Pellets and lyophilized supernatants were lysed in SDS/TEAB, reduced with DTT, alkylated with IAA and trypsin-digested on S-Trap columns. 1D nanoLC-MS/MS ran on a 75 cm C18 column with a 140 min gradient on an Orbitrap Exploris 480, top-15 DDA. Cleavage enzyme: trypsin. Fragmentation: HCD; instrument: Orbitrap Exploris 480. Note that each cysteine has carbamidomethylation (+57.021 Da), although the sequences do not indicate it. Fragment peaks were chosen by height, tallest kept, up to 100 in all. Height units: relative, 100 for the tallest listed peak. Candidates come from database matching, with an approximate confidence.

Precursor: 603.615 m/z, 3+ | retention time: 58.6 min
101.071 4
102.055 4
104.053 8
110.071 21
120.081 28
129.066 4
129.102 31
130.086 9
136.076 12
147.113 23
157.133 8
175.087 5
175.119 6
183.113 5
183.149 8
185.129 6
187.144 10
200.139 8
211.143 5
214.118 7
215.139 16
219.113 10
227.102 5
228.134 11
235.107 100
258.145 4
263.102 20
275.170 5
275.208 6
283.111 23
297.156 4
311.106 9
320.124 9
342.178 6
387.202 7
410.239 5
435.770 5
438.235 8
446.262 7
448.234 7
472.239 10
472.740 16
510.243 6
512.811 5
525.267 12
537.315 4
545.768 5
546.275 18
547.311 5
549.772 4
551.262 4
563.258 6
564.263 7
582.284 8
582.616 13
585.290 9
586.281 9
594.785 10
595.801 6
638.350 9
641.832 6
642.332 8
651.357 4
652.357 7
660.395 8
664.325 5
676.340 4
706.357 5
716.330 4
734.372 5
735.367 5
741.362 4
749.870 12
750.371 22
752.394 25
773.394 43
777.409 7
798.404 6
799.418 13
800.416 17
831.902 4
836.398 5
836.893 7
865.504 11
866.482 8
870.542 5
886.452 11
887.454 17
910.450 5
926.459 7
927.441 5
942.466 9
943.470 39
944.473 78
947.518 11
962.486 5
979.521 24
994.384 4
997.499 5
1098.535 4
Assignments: 175.119 -> y1, 448.234 -> y3, 563.258 -> y4, 676.340 -> y5, 773.394 -> y6, 387.202 -> y6++, 910.450 -> y7, 997.499 -> y8, 1098.535 -> y9, 549.772 -> y9++, 585.290 -> y10++, 641.832 -> y11++, 706.357 -> y12++, 749.870 -> y13++, 311.106 -> b2, 741.362 -> y13-NH3++, 283.111 -> a2, 582.284 -> precursor-CH4SO+++, 102.055 -> immonium E, 104.053 -> immonium M, 110.071 -> immonium H, 136.076 -> immonium Y, 582.616 -> precursor-CH4SO+++ isotope, 642.332 -> y11++ isotope, 750.371 -> y13++ isotope
Ranking:
#1 M(+15.99)YSELATSHPIDLCR | firm
Mods: oxidation on M1 | Chemical formula: C76H121N21O26S2 | Calculated monoisotopic mass: 1807.8233 Da | Bond coverage: 12 of 14 | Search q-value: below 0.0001 | Observed mass: 1807.823 Da
Another precursor seems to contribute: AGVNLNLSYQK, charge 2, m/z 603.83; its peaks: 129.066 -> b2, 147.113 -> y1, 228.134 -> b3, 275.170 -> y2, 342.178 -> b4, 438.235 -> y3, 525.267 -> y4, 638.350 -> y5, 752.394 -> y6, 979.521 -> y8